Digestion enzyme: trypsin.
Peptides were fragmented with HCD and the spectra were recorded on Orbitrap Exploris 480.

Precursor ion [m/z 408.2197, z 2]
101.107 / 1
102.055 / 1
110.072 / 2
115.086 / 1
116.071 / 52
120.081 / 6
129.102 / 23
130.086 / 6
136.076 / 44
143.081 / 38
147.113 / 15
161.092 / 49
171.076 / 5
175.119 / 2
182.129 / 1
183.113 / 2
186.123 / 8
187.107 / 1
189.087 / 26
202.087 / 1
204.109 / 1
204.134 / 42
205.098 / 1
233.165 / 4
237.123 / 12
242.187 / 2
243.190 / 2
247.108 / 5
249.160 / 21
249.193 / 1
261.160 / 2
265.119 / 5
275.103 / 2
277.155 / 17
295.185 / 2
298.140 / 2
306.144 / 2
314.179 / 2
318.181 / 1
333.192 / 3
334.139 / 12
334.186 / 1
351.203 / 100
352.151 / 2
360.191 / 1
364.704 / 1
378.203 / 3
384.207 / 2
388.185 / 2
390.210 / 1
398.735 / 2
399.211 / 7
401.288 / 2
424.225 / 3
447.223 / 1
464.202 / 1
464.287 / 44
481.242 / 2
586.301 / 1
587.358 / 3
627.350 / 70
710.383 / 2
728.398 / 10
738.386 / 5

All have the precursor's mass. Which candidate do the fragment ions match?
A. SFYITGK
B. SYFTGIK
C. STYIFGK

C, sequence STYIFGK. b and y ion matches: 4 for A, 3 for B and 10 for C.

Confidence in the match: 0.99
Fragment matches:
imm K: 101.107
imm F: 120.081
y1-18: 129.102
y1-17: 130.086
imm Y: 136.076
y1: 147.113
a2: 161.092
b2-18: 171.076
y2-18: 186.123
y2-17: 187.107
b2: 189.087
y2: 204.134
int. FG: 205.098
int. IF-28: 233.165
int. TY-28: 237.123
int. TY-18: 247.108
int. YI-28: 249.160
int. IF: 261.160
int. TY: 265.119
int. YI: 277.155
y5^2: 314.179
int. IFG: 318.181
y3-18: 333.192
b3-18: 334.139
y3: 351.203
b3: 352.151
int. TYI-18: 360.191
y6^2: 364.704
int. TYI: 378.203
precursor-18^2: 399.211
int. YIF: 424.225
b4-18: 447.223
y4: 464.287
int. YIFG: 481.242
y5: 627.350
y6-18: 710.383
y6: 728.398